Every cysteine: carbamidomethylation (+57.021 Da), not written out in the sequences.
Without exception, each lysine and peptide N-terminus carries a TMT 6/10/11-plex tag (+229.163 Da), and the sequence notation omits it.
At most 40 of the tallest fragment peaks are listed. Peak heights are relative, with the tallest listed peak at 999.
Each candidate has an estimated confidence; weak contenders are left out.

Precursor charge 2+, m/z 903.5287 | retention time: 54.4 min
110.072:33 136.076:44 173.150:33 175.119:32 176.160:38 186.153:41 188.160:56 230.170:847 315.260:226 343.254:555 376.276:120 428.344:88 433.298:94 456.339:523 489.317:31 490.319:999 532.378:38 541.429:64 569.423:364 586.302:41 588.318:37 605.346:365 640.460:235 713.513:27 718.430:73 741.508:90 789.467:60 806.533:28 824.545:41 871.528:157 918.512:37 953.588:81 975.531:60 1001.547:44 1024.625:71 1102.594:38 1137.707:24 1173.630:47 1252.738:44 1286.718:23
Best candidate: LLLATM[Oxidation]EALN[Deamidated]GGK
Certainty: 99%
Mods: oxidation on M6 and deamidation on N10
Theoretical neutral mass: 1805.0374 Da
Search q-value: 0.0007
Protein match: Aldehyde dehydrogenase 1A1 (Aldh1a1, P24549)
Species: Mus musculus
Observed mass: 1805.043 Da
Order not shown by the fragments: none
Fragment annotation: 230.170 is cleaved tag | 315.260 is a1 | 343.254 is b1 | 376.276 is y1 | 428.344 is a2 | 433.298 is y2 | 456.339 is b2 | 490.319 is y3 | 541.429 is a3 | 569.423 is b3 | 588.318 is y4-NH3 | 605.346 is y4 | 640.460 is b4 | 713.513 is a5 | 718.430 is y5 | 741.508 is b5 | 789.467 is y6 | 824.545 is b6-CH4SO | 871.528 is parent-CH4SO^2 | 918.512 is y7 | 953.588 is b7-CH4SO | 1001.547 is y8-CH4SO | 1024.625 is b8-CH4SO | 1102.594 is y9-CH4SO | 1137.707 is b9-CH4SO | 1173.630 is y10-CH4SO | 1252.738 is b10-CH4SO | 1286.718 is y11-CH4SO

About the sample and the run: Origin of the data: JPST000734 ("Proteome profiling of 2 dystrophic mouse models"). Sample species: Mus musculus. Recorded for this sample: strain: C57BL/6 background; material: tibialis anterior muscle; health: mixed: healthy and Duchenne muscular dystrophy models; time: 16 weeks of age; multiplexed genotypes: wild type, mdx, mdx52 (3 mice each); fraction: IEF fraction 29. Proteolysis: trypsin. Instrument used: Q Exactive. Fragmentation used: HCD.